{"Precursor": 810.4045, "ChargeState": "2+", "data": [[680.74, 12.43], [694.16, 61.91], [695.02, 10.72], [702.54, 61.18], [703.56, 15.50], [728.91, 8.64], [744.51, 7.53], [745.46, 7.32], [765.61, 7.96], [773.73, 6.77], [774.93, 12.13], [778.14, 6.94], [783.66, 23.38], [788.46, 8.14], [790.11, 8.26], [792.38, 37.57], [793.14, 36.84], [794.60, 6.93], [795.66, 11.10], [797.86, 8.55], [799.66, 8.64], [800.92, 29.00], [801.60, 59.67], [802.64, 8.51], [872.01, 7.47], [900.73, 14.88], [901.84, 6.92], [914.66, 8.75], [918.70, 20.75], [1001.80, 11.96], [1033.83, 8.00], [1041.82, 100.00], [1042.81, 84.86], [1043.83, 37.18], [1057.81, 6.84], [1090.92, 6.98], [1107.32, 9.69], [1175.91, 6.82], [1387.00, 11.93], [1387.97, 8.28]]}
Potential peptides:
1. SEVESSSIVPEELSK (prob. 0.80)
Precursor neutral mass: 1618.794 Da
Fragment annotation: y6 = 702.54; y6 isotope = 703.56; y7-H2O = 783.66; b9-H2O = 900.73; b9-H2O isotope = 901.84; y8 = 914.66; b9 = 918.70; y9 = 1001.80; y11 = 1175.91; b13 or y13-NH3 = 1387.00

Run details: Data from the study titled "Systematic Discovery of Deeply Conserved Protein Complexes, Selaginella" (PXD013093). Organism: Selaginella moellendorffii. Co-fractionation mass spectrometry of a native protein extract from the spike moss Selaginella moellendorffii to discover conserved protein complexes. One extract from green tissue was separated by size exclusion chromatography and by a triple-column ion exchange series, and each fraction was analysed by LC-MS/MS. Sample conditions: run type: fraction series; material: green tissue; extract: native protein extract, size exclusion chromatography; fraction: SEC fraction 26. The proteins underwent trypsin digestion. The mass spectrometer was Orbitrap Fusion Lumos. MS2 resolution: low (0.5 m/z tolerance).